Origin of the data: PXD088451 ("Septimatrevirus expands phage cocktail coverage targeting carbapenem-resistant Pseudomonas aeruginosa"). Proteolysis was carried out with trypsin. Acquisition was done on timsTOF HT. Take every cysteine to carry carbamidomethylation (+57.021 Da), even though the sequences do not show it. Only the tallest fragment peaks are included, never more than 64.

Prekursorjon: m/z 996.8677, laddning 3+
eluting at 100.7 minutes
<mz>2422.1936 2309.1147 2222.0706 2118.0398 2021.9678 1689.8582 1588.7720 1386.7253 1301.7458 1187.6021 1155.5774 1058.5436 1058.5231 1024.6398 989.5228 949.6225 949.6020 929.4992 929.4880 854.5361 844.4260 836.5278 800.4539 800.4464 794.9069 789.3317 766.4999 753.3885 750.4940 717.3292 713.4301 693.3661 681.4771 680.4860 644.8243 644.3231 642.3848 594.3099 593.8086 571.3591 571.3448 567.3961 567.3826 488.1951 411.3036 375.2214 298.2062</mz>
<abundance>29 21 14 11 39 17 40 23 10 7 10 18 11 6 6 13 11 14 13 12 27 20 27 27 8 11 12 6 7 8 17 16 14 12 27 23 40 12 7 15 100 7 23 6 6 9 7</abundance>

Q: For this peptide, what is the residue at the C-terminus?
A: Residue: lysine (K).

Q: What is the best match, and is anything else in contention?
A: ALLIGVLSSLGNYVDSVTQEESAAPVEVK
Posterior probability: 99%

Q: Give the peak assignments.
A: [(571.3448, "y(5)"), (1588.7720, "y(15)"), (642.3848, "y(6)"), (2021.9678, "y(19)"), (2422.1936, "y(23)"), (844.4260, "y(16) 2+"), (644.8243, "y(12) 2+ iso1"), (800.4539, "y(8)"), (567.3826, "b(6)"), (1386.7253, "y(13)"), (644.3231, "y(12) 2+"), (2309.1147, "y(22)"), (836.5278, "b(9)-H2O"), (1058.5436, "y(10)"), (713.4301, "y(7)"), (929.4992, "y(9)"), (2222.0706, "y(21)"), (854.5361, "b(9)"), (949.6020, "b(10)-H2O"), (2118.0398, "y(20)-NH3"), (1301.7458, "b(13)"), (375.2214, "y(3)"), (593.8086, "y(11) 2+"), (411.3036, "b(4)"), (1024.6398, "b(11)")]

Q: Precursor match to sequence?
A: The theoretical m/z is 996.8640, which gives an error of +3.7 ppm.

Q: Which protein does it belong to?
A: Phage protein (A0A6M4B7L5, Pseudomonas phage), residues 41 to 69.

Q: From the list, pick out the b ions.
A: b4, b6, b9, b11 and b13.